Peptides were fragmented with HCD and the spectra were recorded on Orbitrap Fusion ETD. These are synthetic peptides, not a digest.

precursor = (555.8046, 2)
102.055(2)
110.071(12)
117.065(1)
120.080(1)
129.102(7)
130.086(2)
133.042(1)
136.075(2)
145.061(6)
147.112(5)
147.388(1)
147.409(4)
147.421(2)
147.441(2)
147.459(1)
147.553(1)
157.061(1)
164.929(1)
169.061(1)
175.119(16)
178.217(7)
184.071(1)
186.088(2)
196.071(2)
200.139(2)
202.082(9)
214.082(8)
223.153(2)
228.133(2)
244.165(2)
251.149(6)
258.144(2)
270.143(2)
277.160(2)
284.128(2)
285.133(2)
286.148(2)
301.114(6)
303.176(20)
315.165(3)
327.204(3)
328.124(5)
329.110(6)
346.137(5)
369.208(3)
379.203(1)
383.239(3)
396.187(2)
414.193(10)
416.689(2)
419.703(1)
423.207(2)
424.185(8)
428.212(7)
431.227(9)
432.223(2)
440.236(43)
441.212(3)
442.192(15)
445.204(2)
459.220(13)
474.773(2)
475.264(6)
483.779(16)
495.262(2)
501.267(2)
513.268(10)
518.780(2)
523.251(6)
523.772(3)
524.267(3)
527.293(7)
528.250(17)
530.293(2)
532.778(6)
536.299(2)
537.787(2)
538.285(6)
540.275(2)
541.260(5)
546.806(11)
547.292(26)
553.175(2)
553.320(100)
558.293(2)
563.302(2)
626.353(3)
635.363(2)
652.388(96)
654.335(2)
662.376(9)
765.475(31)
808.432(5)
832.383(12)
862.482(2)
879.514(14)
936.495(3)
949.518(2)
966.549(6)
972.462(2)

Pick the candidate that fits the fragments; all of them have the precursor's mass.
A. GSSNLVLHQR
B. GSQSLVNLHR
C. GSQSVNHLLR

The answer is A, GSSNLVLHQR. For the b and y ions, the match counts are 17 for A, 6 for B and 8 for C.

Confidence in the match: firm, 99%
Annotation:
- immonium H, 110.071
- a2+, 117.065
- b2+, 145.061
- y1+, 175.119
- int. SN-H2O, 184.071
- int. NL-CO, 200.139
- int. SN, 202.082
- b3-H2O+, 214.082
- int. LH-CO, 223.153
- int. NL, 228.133
- int. LH, 251.149
- y2-NH3+, 286.148
- y2+, 303.176
- int. SNL, 315.165
- int. NLV, 327.204
- b4-H2O+, 328.124
- b4-NH3+, 329.110
- b4+, 346.137
- int. LHQ, 379.203
- y6++, 383.239
- y3-NH3+, 423.207
- a5+, 431.227
- a5+ isotope, 432.223
- y3+, 440.236
- b5-H2O+, 441.212
- b5-NH3+, 442.192
- b5+, 459.220
- y8-H2O++, 474.773
- y8-NH3++, 475.264
- y8++, 483.779
- y9-NH3++, 518.780
- y9++, 527.293
- a6+, 530.293
- y4-NH3+, 536.299
- b6-H2O+, 540.275
- b6-NH3+, 541.260
- p-H2O++, 546.806
- p-NH3++, 547.292
- y4+, 553.320
- b6+, 558.293
- y5-NH3+, 635.363
- y5+, 652.388
- y6+, 765.475
- b8+, 808.432
- y7-NH3+, 862.482
- y7+, 879.514
- b9+, 936.495
- y8-NH3+, 949.518
- y8+, 966.549